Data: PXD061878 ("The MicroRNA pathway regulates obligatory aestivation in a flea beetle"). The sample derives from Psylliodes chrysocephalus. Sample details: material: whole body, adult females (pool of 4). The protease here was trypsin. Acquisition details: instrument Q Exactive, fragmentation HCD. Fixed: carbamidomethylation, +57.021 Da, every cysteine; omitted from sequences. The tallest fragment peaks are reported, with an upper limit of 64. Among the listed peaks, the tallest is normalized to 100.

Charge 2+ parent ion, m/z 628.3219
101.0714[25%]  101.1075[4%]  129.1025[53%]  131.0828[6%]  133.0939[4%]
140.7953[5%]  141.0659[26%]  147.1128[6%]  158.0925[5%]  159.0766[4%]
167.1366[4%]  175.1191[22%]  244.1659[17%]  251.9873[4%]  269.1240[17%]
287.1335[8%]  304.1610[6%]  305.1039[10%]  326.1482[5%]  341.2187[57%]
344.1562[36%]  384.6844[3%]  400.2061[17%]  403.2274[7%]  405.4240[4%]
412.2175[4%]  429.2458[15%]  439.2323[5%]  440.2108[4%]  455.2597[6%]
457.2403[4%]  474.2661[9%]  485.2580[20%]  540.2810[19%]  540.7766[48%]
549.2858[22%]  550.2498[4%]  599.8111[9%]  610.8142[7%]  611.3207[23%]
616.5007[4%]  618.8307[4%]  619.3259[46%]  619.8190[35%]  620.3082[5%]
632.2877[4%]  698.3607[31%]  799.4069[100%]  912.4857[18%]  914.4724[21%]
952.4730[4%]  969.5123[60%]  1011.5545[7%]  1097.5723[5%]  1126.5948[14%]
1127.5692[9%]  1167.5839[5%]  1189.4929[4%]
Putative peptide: GTQGITSHAVER, probability 99%
Molecular formula: C51H86N18O19
Theoretical neutral mass: 1254.6317 Da
Explained intensity: 71%
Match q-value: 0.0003
Protein's organism: Psylliodes chrysocephalus
Measured neutral mass: 1254.629 Da
Order not shown by the fragments: none
Fragment assignments:
101.0714 Imm-Q
131.0828 a2
141.0659 b2-H2O
158.0925 y1-NH3
159.0766 b2
175.1191 y1
269.1240 b3-H2O
287.1335 b3
304.1610 y2
326.1482 b4-H2O
344.1562 b4
400.2061 y7++
403.2274 y3
429.2458 a5
439.2323 b5-H2O
440.2108 b5-NH3
457.2403 b5
474.2661 y4
485.2580 y9++
540.2810 b6-H2O
540.7766 y10-NH3++
549.2858 y10++
599.8111 y11++
611.3207 y5
619.3259 precursor-H2O++
619.8190 precursor-NH3++
698.3607 y6
799.4069 y7
912.4857 y8
952.4730 b10
969.5123 y9
1097.5723 y10